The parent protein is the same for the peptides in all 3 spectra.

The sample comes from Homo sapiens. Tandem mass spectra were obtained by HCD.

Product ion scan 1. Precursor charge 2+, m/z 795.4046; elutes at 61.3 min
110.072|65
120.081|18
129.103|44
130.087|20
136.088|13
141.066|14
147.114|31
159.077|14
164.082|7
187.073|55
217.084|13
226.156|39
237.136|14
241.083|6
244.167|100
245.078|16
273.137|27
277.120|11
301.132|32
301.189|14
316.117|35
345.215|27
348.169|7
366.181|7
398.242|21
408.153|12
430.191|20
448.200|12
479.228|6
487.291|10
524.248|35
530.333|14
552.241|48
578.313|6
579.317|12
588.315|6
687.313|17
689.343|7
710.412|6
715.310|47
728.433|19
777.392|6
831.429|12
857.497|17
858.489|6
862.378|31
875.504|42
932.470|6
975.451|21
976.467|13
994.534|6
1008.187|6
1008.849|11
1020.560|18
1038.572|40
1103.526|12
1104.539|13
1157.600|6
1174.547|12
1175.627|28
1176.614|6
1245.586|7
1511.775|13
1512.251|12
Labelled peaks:
y1 +K: 147.114
y2 +P: 244.167
y3 +T: 345.215
y5 +AA: 487.291
y7 +LQ: 728.433
y8 +F: 875.504
y9 +Y: 1038.572
y10 +H: 1175.627
y10^2: 588.315
b2 +AD: 187.073
b3 +E: 316.117
b5 +VH: 552.241
b6 +Y: 715.310
b7 +F: 862.378
b9 +LQ: 1103.526
b10 +A: 1174.547
b11 +A: 1245.586
y1-H2O: 129.103
y1-NH3: 130.087
y2-H2O: 226.156
y4-H2O: 398.242
y8-H2O: 857.497
y9-H2O: 1020.560
y10-H2O^2: 579.317
b8-H2O^2: 479.228
a2: 159.077
a5: 524.248
a6: 687.313
internal DE-CO: 217.084
internal VH: 237.136
internal DE: 245.078
internal HY-CO: 273.137
internal HY: 301.132
internal EVH-H2O: 348.169
internal EVH: 366.181
internal HYF: 448.200
imm(H): 110.072
imm(F): 120.081
b9+i: 1104.539
Top candidate: ADEVHYFLQAATPK 0.99

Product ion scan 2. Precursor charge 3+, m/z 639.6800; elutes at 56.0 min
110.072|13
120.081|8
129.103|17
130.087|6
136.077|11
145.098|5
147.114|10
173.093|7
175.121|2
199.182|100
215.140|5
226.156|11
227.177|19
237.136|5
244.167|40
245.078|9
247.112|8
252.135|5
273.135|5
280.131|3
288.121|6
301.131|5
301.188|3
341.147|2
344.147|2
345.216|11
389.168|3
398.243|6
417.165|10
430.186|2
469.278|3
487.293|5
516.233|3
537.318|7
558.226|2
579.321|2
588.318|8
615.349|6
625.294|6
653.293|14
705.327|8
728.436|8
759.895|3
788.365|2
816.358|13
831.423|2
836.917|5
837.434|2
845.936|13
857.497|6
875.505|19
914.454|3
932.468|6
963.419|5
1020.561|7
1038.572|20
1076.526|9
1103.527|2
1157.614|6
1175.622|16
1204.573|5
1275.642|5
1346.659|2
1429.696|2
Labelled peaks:
y1 +K: 147.114
y2 +P: 244.167
y3 +T: 345.216
y5 +AA: 487.293
y6 +Q: 615.349
y7 +L: 728.436
y8 +F: 875.505
y9 +Y: 1038.572
y10 +H: 1175.622
y10^2: 588.318
y13^2 +DEV: 759.895
y15^2 +TA: 845.936
b2 +II: 227.177
b15^2: 837.434
y1-H2O: 129.103
y1-NH3: 130.087
y2-H2O: 226.156
y4-H2O: 398.243
y5-H2O: 469.278
y8-H2O: 857.497
y9-H2O: 1020.561
y10-H2O: 1157.614
a2: 199.182
internal TA-CO: 145.098
internal TA: 173.093
internal IT: 215.140
internal VH: 237.136
internal DE: 245.078
internal HY-CO: 273.135
internal TAD: 288.121
internal HY: 301.131
internal DEV: 344.147
internal TADE: 417.165
imm(H): 110.072
imm(F): 120.081
imm(Y): 136.077
Top candidate: IITADEVHYFLQAATPK 0.99

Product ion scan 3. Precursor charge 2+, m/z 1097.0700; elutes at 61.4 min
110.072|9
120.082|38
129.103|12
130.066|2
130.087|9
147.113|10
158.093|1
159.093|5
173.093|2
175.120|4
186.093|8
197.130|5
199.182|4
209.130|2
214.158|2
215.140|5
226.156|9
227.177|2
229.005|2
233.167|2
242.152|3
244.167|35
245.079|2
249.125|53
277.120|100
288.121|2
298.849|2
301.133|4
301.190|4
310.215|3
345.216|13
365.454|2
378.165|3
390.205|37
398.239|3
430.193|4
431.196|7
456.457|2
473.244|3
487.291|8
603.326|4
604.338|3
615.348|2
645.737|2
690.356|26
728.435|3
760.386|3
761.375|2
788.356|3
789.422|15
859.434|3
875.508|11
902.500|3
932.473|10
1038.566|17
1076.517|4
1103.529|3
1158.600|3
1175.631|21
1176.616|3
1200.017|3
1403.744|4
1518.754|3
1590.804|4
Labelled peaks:
y1 +K: 147.113
y2 +P: 244.167
y3 +T: 345.216
y5 +AA: 487.291
y6 +Q: 615.348
y7 +L: 728.435
y8 +F: 875.508
y9 +Y: 1038.566
y10 +H: 1175.631
y12 +EV: 1403.744
y13 +D: 1518.754
b2 +FE: 277.120
b3 +I: 390.205
b5 +IT: 604.338
y1-H2O: 129.103
y1-NH3: 130.087
y2-H2O: 226.156
y4-H2O: 398.239
y10-NH3: 1158.600
a2: 249.125
internal TA: 173.093
internal IT-H2O: 197.130
internal II-CO: 199.182
internal LQ-CO: 214.158
internal IT: 215.140
internal II: 227.177
internal LQ: 242.152
internal DE: 245.079
internal TAD: 288.121
internal HY: 301.133
imm(H): 110.072
imm(F): 120.082
Top candidate: FEIITADEVHYFLQAATPK 0.99

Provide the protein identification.
Pleckstrin (PLEK, P08567).

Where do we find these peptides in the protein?
FEIITADEVHYFLQAATPK (315-333), IITADEVHYFLQAATPK (317-333), ADEVHYFLQAATPK (320-333).

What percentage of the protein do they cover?
Sequence coverage is 5% (19 of 350 residues).